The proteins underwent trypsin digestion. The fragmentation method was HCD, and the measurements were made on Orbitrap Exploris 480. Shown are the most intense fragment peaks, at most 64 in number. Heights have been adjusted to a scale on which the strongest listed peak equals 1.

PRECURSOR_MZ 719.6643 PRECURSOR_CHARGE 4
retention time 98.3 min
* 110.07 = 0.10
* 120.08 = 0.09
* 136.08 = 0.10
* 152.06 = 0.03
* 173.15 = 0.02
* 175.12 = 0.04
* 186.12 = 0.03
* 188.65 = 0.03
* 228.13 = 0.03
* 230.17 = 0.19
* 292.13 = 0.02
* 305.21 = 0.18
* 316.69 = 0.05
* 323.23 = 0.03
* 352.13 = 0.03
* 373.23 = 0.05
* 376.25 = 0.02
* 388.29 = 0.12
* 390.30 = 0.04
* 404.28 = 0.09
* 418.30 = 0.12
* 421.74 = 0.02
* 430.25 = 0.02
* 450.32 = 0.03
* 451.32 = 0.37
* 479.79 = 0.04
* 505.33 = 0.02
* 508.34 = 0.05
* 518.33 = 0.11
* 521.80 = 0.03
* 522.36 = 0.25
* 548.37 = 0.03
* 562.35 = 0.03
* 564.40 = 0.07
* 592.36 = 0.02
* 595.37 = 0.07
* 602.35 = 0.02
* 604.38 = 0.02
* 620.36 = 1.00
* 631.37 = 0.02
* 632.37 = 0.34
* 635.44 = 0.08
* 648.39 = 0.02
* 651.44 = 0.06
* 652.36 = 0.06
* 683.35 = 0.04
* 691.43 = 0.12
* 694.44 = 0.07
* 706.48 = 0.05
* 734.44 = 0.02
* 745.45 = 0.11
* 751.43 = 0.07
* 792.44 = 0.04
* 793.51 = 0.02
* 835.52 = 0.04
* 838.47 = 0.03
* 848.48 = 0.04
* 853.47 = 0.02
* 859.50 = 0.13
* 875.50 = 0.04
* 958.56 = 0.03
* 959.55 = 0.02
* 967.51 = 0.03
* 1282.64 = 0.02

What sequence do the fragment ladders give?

Given a precursor m/z of 719.6643 and a charge of 4+, the neutral mass equals 2874.628 Da.

y ladder, starting at 19.018 for water plus a proton, read from the C-terminus:
y1 451.32: +432.30 = K(+304.21)
y2 522.36: +71.04 = A
y3 635.44: +113.08 = L/I
y4 706.48: +71.04 = A
y5 835.52: +129.04 = E
End of the y ladder to MH+: 2040.12 = an unread stretch

b ladder, starting at 1.007 for a proton, read from the N-terminus:
b1 404.28: +403.27 = V with the terminal +304.21
b2 518.33: +114.05 = N
b3 632.37: +114.04 = N
b4 745.45: +113.08 = L/I
b5 859.50: +114.05 = N
b6 958.56: +99.06 = V

The complement of y 835.52 lies 1082.56 from b 958.56: an unread stretch

Combined: (+304.21)-VNNLNV{1082.56}EALAK(+304.21). These steps give only the mass of each gap. L is written for L/I.

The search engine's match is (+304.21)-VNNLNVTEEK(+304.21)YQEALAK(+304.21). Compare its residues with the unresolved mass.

1082.56 = TEEK(+304.21)YQ (calculated 1082.557)
The whole peptide comes to 2874.627 Da, against 2874.628 measured.

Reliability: 99%
Peak assignments: y1 = 451.32, y2 = 522.36, y3 = 635.44, y4 = 706.48, y5 = 835.52, b1 = 404.28, b2 = 518.33, b3 = 632.37, b4 = 745.45, b5 = 859.50, b6 = 958.56, b10 2+ = 875.50, y2-NH3 = 505.33, a3 = 604.38, TEEK(+304.21) internal = 792.44, EK(+304.21)YQ internal = 853.47, imm Y = 136.08, whole tag = 305.21